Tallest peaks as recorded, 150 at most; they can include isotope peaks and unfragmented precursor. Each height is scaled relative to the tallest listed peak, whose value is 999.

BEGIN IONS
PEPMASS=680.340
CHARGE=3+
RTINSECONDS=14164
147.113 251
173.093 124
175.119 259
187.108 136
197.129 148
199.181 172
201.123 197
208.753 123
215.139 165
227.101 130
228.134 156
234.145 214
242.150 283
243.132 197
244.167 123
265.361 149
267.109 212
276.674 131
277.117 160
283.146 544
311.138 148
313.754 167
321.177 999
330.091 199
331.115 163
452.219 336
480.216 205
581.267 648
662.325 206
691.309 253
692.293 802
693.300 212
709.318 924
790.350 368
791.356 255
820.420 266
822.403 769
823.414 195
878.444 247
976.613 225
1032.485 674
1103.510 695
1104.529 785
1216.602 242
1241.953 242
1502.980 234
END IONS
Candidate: YFNVHELEALLQEMSSK via the M+1 peak - 0.90
Modified residues: none | Elemental formula: C91H140N22O29S | Backbone bonds with an ion: 11 of 16 | From protein: Transport and Golgi organization protein 1 homolog (MIA3, Q5JRA6) | Residues: 942-958 | Species: Homo sapiens | Observed mass: 2037.998 Da (M+1 peak)
Marked peaks:
  321.177 y3
  709.318 y6
  692.293 y6-NH3
  822.403 y7
  1103.510 b9
  1032.485 b8
  581.267 y5
  283.146 a2
  790.350 b6
  452.219 y4
  242.150 internal LQ
  791.356 b6 iso1
  691.309 y6-H2O
  147.113 y1
  1216.602 b10
  234.145 y2
  693.300 y6-NH3 iso1
  267.109 internal HE
  243.132 internal EL
  215.139 internal EL-CO
  311.138 b2

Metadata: Organism: Homo sapiens. Experimental condition: material: colon mucosa biopsy (sigmoid); clinical group: ulcerative colitis (non-inflamed tissue); method: nanoLC C18, Q Exactive Plus, positive DDA, label-free. The sample was digested using trypsin. MS2 fragmentation method: HCD.